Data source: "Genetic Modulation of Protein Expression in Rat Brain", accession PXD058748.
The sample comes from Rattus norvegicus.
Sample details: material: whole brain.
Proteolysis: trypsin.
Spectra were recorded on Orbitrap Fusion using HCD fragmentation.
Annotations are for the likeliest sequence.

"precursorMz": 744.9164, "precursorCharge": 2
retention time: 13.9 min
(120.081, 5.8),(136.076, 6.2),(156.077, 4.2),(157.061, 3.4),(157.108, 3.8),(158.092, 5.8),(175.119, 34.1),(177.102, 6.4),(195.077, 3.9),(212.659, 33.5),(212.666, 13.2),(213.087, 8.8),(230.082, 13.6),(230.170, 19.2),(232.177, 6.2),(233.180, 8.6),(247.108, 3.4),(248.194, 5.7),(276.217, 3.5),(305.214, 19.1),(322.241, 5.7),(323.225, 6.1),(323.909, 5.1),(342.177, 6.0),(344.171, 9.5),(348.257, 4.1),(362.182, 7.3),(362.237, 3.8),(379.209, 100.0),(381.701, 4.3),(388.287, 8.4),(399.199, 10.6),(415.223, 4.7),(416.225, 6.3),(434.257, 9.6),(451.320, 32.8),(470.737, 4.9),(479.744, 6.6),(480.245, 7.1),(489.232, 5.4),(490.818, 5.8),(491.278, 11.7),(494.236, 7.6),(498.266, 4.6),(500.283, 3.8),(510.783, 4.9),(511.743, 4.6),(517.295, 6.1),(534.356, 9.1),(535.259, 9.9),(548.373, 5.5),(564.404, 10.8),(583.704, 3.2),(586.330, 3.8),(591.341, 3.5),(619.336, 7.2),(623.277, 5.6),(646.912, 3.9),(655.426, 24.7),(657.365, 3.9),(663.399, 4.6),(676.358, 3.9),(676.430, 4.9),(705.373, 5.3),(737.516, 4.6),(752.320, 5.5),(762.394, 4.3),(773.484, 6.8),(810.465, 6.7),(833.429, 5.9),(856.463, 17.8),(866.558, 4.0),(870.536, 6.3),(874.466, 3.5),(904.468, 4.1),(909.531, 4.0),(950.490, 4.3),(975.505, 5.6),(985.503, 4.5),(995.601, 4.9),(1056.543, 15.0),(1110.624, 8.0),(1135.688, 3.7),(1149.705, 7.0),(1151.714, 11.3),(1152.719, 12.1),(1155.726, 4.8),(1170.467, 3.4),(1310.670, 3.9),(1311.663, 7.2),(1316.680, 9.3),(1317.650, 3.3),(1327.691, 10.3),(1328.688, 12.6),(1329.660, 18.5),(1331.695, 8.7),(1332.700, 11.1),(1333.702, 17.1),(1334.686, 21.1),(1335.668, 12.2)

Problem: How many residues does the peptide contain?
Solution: Number of residues: 7.

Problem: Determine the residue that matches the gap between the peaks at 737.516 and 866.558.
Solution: Gap of 129.042 observed, consistent with residue mass 129.043 for glutamate (E).

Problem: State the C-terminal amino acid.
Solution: Arginine (R)

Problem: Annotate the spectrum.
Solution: 175.12: y1, 379.21: y3, 494.24: y4, 623.28: y5, 752.32: y6, 737.52: b1, 866.56: b2, 995.60: b3, 1110.62: b4, 157.11: y1-18, 158.09: y1-17, 362.18: y3-17, 120.08: F immonium, 305.21: whole tag

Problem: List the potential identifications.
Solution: [+304.2071]-K[+304.2071]EEDGFR [highly likely]

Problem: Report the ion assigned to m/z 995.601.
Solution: Ion b3 is the peak at m/z 995.601: the first 3 residues (KEE), charge 1+.

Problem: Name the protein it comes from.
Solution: Protein CUSTOS (Custos, Q5I034), residues 137 to 143; number of other genes with the same peptide: 1.